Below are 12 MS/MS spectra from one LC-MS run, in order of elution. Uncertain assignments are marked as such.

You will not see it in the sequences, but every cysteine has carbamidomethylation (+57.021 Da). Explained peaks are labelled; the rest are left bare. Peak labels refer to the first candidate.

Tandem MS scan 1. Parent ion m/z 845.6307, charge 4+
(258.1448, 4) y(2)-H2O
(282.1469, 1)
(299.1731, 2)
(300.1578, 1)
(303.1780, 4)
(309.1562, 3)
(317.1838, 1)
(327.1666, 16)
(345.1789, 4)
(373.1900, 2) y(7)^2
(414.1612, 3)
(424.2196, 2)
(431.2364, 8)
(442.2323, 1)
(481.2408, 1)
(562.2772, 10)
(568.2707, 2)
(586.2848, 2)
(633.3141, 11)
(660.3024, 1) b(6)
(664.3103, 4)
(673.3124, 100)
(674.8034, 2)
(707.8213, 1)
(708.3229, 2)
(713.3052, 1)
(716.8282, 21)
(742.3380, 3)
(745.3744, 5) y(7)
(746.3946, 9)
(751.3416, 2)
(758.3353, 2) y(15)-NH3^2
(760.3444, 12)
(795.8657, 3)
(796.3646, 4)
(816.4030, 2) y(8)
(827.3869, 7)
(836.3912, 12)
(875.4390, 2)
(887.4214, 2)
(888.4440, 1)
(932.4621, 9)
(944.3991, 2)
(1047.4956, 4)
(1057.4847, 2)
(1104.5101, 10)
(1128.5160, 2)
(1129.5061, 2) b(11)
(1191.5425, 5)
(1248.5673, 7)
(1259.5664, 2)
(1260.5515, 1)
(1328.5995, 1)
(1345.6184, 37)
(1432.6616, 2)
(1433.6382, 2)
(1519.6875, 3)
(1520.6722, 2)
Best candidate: KAAEMEPATAEETGAESSGATESQEAAPAATEEK
Confidence: weak, 60%
Likely interfering peptide: VASSPGSGDGELAMQQR, 2+, precursor 845.40. Ions: y(2) 303.1780, b(4) 345.1789, y(3) 431.2364, b(5) 442.2323, y(4) 562.2772, b(7) 586.2848, y(5) 633.3141, y(6) 746.3946, y(7) 875.4390, y(8) 932.4621, b(11) 944.3991, y(9) 1047.4956, b(12) 1057.4847, y(10) 1104.5101, b(13) 1128.5160, y(11) 1191.5425, y(12) 1248.5673, y(13) 1345.6184, y(15) 1519.6875

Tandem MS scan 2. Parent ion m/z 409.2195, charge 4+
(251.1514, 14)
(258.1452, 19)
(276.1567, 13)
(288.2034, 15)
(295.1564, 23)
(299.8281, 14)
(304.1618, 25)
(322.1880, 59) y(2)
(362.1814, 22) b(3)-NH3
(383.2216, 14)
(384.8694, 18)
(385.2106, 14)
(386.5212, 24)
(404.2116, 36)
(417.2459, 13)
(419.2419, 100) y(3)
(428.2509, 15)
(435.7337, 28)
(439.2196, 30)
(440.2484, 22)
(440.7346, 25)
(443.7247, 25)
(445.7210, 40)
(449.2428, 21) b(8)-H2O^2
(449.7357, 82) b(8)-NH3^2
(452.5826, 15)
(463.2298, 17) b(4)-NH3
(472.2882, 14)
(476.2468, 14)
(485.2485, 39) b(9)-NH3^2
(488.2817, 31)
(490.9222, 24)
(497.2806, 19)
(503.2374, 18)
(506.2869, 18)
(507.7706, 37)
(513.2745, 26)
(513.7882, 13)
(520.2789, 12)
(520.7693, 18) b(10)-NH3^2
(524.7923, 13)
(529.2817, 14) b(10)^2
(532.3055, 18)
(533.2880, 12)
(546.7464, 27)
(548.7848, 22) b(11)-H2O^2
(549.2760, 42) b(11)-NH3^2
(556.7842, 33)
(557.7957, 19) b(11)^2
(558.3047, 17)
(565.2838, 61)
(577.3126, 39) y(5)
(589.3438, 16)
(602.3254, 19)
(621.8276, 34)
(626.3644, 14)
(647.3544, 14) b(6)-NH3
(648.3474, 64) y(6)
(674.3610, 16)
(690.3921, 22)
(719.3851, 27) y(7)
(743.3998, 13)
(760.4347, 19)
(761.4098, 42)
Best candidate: QIHTLANHAAGTPFR
Confidence: strong, 90%
Monoisotopic mass: 1632.8485 Da | Error: +0.3 ppm | Residues whose order the peaks leave open: Q1-H8, F14-R15

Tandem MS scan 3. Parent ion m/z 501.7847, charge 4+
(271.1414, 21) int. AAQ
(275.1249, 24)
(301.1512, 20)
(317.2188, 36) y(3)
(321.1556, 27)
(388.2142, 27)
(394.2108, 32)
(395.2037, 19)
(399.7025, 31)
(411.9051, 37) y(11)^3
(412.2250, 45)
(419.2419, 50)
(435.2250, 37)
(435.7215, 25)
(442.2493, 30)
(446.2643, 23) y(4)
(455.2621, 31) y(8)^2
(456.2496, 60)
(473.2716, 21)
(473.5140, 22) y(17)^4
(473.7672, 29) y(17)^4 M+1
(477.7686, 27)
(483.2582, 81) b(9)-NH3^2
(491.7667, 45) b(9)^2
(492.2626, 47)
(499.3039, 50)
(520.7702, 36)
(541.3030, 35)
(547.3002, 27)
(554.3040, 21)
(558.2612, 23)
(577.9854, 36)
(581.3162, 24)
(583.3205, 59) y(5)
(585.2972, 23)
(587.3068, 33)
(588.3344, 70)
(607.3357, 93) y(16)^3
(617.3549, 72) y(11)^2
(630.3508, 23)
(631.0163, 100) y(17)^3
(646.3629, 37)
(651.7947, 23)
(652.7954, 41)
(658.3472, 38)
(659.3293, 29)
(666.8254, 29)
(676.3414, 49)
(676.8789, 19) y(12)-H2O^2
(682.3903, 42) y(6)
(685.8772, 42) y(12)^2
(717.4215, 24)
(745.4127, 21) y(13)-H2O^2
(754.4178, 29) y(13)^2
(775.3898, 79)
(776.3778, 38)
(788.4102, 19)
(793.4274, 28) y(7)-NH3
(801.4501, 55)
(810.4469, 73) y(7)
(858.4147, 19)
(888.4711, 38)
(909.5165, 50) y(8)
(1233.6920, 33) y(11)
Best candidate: IAAQLHHPNIVQVHELGK
Confidence: very strong, 99%
Monoisotopic mass: 2003.1065 Da | Error: +1.6 ppm | Residues whose order the peaks leave open: A3-L5, P8-N9, L16-K18

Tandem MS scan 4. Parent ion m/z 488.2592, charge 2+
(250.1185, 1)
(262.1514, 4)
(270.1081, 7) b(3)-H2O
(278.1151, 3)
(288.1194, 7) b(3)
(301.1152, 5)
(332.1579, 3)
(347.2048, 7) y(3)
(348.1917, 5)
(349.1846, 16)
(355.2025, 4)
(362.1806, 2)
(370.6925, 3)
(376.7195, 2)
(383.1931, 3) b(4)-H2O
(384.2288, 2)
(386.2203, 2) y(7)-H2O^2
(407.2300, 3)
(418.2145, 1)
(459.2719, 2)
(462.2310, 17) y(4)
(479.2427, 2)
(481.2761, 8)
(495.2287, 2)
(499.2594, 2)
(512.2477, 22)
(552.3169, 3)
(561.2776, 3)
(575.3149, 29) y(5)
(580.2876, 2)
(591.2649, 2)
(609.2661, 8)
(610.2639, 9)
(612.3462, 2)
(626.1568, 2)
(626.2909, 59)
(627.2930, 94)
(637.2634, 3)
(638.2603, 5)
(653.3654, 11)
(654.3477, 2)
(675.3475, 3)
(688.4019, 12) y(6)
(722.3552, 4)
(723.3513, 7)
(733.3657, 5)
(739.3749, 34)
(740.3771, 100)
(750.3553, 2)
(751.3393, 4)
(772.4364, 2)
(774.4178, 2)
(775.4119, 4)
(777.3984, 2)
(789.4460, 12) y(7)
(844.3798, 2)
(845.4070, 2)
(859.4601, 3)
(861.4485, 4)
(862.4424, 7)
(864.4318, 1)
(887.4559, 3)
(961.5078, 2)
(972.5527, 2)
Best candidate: GETLLDTAR
Confidence: very strong, 99%
Monoisotopic mass: 974.5033 Da | Error: +0.6 ppm | Residues whose order the peaks leave open: G1-E2, T7-R9
Likely interfering peptide: SFINYSSR, 2+, precursor 487.24. Ions: y(2) 262.1514, b(3) 348.1917, y(3) 349.1846, y(4) 512.2477, y(5) 626.2909, y(6) 739.3749

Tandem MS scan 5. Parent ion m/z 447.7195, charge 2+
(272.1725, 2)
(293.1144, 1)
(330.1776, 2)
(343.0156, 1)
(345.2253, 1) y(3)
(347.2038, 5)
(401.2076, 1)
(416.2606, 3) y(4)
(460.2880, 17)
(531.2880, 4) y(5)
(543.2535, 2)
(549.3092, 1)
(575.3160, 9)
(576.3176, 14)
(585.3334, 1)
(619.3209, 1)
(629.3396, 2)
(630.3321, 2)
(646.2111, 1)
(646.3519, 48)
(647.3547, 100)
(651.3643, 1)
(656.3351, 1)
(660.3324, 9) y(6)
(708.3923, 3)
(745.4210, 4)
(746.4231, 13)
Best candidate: SFEDALGR
Confidence: strong, 90%
Monoisotopic mass: 893.4243 Da | Error: +0.2 ppm | Residues whose order the peaks leave open: S1-F2, L6-R8
Likely interfering peptide: FVADITAR, 2+, precursor 446.75. Ions: y(3) 347.2038, y(4) 460.2880, y(5) 575.3160, y(6) 646.3519, y(7) 745.4210

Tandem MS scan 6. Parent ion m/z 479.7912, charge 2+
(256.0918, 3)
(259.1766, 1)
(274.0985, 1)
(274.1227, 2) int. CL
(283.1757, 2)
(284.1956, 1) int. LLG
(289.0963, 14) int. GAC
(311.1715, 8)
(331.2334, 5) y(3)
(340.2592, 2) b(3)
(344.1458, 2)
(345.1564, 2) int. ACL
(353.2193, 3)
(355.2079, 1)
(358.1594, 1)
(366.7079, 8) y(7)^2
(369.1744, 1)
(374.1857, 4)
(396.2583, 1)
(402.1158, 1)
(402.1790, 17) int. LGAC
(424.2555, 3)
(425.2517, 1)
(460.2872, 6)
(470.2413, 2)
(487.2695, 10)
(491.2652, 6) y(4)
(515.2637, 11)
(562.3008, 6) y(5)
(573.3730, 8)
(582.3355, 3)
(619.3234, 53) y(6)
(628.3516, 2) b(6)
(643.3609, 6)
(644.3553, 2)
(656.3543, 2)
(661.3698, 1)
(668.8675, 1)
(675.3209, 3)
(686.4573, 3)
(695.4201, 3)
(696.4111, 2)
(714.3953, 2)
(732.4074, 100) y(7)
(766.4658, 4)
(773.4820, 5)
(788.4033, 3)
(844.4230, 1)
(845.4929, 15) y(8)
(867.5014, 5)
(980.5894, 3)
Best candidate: LLLGACLKA
Confidence: very strong, 99%
Monoisotopic mass: 957.5681 Da | Error: -0.3 ppm | Residues whose order the peaks leave open: L7-A9
Likely interfering peptide: IDEVLTALNLHAK, 3+, precursor 479.61. Ions: y(3) 355.2079, b(3) 358.1594, y(5) 582.3355, y(6) 695.4201, y(8) 867.5014, y(9) 980.5894

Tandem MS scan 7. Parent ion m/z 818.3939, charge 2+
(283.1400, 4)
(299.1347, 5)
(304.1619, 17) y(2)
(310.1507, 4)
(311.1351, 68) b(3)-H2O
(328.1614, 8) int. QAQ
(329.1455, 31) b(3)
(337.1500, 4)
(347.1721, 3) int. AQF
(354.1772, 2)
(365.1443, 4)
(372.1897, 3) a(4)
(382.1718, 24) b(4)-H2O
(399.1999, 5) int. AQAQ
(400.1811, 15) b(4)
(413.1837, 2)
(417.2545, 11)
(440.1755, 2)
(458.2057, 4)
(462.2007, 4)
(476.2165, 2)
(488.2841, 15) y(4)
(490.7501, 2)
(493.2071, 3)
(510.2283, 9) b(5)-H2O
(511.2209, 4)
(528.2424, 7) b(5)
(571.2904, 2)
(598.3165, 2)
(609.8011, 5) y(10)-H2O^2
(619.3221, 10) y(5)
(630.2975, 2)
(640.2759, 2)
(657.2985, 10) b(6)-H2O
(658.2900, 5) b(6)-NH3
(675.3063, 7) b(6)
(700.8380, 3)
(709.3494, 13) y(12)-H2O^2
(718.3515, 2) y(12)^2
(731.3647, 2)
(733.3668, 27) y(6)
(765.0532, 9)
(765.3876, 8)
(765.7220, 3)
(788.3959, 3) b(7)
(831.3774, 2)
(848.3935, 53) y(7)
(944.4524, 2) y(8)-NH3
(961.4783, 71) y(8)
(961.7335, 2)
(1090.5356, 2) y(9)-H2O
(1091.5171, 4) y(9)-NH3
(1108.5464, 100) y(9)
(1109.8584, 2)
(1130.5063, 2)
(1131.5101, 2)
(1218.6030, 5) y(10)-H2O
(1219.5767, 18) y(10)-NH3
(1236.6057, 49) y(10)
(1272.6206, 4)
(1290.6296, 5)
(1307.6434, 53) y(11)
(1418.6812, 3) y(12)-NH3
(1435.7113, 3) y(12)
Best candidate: EAQAQFLDNMAIER
Confidence: very strong, 99%
Monoisotopic mass: 1634.7723 Da | Error: +0.6 ppm | Residues whose order the peaks leave open: E1-A2, A11-I12, E13-R14

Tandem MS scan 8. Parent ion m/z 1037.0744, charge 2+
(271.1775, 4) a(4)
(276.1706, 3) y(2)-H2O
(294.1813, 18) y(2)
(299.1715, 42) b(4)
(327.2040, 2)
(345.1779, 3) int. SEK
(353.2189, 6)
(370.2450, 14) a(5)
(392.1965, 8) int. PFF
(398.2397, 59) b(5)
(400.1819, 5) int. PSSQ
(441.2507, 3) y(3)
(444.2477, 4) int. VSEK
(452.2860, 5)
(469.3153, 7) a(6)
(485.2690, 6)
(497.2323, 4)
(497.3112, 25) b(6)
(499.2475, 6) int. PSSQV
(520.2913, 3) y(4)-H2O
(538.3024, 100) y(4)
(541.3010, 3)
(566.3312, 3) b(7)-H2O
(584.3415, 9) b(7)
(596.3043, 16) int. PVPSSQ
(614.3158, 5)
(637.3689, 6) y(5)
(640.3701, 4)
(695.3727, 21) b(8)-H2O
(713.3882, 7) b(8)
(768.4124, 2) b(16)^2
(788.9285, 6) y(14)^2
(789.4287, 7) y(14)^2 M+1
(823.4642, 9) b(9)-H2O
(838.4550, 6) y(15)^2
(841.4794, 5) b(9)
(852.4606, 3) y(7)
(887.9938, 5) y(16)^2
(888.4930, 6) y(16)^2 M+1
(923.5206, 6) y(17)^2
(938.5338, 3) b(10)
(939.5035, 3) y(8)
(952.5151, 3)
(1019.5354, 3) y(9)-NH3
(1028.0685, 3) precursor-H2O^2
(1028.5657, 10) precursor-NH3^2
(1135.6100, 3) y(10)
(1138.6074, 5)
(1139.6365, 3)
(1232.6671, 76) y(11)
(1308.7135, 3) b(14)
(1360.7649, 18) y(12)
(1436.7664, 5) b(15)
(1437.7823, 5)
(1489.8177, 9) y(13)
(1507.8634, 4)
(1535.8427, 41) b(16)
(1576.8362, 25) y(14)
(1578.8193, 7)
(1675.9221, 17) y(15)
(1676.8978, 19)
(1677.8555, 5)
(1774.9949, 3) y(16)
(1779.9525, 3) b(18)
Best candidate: GAVAVVSEKPVPSSQVPFFK
Confidence: very strong, 99%
Monoisotopic mass: 2072.1306 Da | Error: +1.7 ppm | Residues whose order the peaks leave open: G1-V3, V11-P12, F19-K20

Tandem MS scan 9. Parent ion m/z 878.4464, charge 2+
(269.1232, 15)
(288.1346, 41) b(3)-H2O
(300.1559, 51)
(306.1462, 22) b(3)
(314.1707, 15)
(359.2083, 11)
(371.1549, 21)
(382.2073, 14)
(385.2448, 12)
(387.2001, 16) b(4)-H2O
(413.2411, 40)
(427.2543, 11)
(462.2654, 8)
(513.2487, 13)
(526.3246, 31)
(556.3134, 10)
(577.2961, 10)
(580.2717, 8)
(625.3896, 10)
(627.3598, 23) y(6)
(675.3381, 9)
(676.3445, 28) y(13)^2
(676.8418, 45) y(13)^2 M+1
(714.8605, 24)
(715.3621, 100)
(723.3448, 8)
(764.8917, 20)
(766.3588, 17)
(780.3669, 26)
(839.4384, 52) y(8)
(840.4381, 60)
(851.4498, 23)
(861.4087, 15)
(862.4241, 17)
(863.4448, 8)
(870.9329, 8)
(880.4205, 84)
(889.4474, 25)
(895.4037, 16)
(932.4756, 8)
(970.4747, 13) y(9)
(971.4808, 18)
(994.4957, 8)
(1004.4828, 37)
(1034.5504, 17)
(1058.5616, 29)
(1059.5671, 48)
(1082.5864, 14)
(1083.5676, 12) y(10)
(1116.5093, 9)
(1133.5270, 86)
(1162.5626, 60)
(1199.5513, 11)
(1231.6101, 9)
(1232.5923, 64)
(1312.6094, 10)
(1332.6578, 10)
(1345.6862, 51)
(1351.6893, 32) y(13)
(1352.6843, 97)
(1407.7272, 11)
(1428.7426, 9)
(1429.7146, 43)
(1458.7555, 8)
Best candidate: FASVPGNLMPDAPGVQR
Confidence: strong, 90%
Monoisotopic mass: 1754.8774 Da | Error: +0.5 ppm | Residues whose order the peaks leave open: F1-S3, P5-N7, P10-D11, A12-R17

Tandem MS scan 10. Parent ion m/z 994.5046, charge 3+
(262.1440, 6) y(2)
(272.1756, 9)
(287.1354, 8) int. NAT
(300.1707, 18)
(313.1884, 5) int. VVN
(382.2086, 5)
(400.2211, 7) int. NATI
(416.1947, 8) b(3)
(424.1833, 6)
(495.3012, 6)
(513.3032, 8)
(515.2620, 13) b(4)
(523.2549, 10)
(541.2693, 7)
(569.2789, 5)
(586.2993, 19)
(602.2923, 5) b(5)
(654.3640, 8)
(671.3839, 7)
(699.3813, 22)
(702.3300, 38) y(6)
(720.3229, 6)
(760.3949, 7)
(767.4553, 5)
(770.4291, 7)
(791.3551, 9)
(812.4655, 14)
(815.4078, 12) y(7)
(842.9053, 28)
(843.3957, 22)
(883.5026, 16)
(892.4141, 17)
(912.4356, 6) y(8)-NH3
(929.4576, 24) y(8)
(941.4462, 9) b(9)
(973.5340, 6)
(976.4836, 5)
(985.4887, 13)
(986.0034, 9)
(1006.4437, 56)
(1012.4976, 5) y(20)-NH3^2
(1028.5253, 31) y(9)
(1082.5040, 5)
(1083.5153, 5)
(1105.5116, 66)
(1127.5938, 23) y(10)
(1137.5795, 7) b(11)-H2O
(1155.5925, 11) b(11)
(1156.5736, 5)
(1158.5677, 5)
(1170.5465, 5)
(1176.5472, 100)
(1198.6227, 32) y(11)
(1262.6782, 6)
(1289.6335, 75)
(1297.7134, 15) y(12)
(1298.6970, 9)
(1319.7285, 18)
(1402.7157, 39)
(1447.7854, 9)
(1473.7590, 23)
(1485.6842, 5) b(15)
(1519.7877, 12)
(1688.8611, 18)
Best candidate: WTQVSGPNATISGADQAVAVVNLPDLDDK
Confidence: very strong, 99%
Monoisotopic mass: 2980.4778 Da | Error: +4.8 ppm | Residues whose order the peaks leave open: W1-Q3, G6-A9, T10-I11, S12-D15, Q16-A17, P24-D27, D28-K29

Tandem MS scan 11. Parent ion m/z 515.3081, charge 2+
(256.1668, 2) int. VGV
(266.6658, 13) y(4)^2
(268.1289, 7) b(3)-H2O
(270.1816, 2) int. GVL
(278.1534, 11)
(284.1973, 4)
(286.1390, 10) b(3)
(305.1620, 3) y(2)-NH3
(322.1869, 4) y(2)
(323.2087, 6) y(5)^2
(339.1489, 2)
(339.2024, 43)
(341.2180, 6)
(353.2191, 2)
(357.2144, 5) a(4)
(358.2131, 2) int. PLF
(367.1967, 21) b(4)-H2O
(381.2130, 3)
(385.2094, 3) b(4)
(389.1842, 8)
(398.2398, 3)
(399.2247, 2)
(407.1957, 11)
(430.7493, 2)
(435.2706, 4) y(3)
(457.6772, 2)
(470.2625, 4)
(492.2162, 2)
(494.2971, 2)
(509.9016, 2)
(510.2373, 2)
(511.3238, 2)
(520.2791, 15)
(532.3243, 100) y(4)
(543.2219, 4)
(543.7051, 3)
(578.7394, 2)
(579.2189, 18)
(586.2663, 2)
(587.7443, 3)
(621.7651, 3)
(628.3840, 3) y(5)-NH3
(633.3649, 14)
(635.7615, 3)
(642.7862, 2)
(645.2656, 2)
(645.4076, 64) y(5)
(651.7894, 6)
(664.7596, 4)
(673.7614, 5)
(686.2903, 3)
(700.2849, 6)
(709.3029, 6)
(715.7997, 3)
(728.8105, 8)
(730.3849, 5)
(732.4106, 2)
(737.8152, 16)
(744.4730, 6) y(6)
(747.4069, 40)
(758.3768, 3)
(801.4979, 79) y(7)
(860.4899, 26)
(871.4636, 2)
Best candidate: EVGVLPLFR
Confidence: very strong, 99%
Monoisotopic mass: 1028.6019 Da | Error: -0.2 ppm | Residues whose order the peaks leave open: E1-V2, F8-R9
Likely interfering peptide: GLINLIEMK, 2+, precursor 515.80. Ions: y(2) 278.1534, b(3) 284.1973, b(4) 398.2398, y(3) 407.1957, b(5) 511.3238, y(4) 520.2791, y(5) 633.3649, y(6) 747.4069, y(7) 860.4899

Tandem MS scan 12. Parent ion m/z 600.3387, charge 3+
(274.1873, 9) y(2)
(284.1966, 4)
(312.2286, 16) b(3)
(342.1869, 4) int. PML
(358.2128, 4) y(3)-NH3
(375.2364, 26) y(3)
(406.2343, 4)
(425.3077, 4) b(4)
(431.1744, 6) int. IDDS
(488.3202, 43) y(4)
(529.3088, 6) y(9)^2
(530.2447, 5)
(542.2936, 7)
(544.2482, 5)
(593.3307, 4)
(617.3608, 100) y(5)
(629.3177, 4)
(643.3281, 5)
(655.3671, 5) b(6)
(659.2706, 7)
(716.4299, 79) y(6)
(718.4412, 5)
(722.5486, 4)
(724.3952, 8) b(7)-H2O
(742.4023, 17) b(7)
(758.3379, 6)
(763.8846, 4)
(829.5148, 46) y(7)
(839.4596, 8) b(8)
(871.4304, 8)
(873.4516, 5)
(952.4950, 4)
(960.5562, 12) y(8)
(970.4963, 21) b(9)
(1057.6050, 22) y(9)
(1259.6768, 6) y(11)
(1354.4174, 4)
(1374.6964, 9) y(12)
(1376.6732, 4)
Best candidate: VLVIDDSPMLVELTVR
Confidence: very strong, 99%
Monoisotopic mass: 1797.9910 Da | Error: +1.8 ppm | Residues whose order the peaks leave open: V1-V3, V15-R16

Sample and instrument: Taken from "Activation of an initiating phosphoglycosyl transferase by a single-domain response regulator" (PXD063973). Source species: Myxococcus xanthus DK 1622. The study asks how the phosphorylated single-domain response regulator EpsW activates exopolysaccharide biosynthesis in Myxococcus xanthus. It compares whole-cell proteomes of an epsW deletion mutant and wild type, and uses MiniTurbo proximity labelling (mTurbo-EpsW versus an sfGFP-mTurbo control) in wild type, difE and difD difG mutant backgrounds to find EpsW interaction partners. Cells grown exponentially in 1% CTT broth; whole-cell SLS lysis, trypsin digest and DIA, or biotin labelling, streptavidin pull-down and on-bead digest with DDA; nanoLC C18, Orbitrap Exploris 480, HCD. Sample details: strain: DK1622 background; material: cells. Digestion enzyme: trypsin. Acquisition: HCD on Orbitrap Exploris 480.